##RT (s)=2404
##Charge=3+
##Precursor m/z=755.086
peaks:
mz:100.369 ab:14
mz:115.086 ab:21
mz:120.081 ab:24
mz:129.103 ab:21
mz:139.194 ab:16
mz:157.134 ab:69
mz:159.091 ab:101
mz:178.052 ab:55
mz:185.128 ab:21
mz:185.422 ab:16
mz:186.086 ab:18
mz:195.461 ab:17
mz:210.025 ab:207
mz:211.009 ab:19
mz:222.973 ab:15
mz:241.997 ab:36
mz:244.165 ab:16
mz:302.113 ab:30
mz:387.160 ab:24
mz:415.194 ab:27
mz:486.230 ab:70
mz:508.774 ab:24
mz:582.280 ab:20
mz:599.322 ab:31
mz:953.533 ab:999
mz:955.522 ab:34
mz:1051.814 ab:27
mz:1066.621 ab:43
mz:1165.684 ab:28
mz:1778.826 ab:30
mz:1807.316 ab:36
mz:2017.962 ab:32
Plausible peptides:
1) ALWDLLNSGQVIPGFGHAVLR 90%
Modified residues: none
Chemical formula: C105H163N29O27
Monoisotopic mass: 2262.2273 Da
Source protein: Citrate synthase (ACA1_183620, L8HAH1)
Species: Acanthamoeba castellanii
Neutral mass: 2262.236 Da
Stretches of unproven order: A1-L2, W3-D4, L6-Q10, P13-R21
Peak annotations:
120.081 → imm F
157.134 → a2+
159.091 → imm W
185.128 → b2+
186.086 → internal-GQ
302.113 → internal-WD
387.160 → internal-NSGQ
486.230 → b4+
599.322 → b5+
953.533 → y9+
1066.621 → y10+
1165.684 → y11+

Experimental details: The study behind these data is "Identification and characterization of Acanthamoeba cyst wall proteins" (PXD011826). The sample derives from Acanthamoeba castellanii str. Neff. Cysts bead-beaten, cyst walls purified on Percoll gradient and membrane filtration, reduced, alkylated, trypsin or chymotrypsin digestion; C18 nanoUPLC, 2-40% ACN gradient 40 or 90 min, Q Exactive or Q Exactive HF, data-dependent. Sample details: strain: Neff; material: purified mature cyst walls. Digest: trypsin.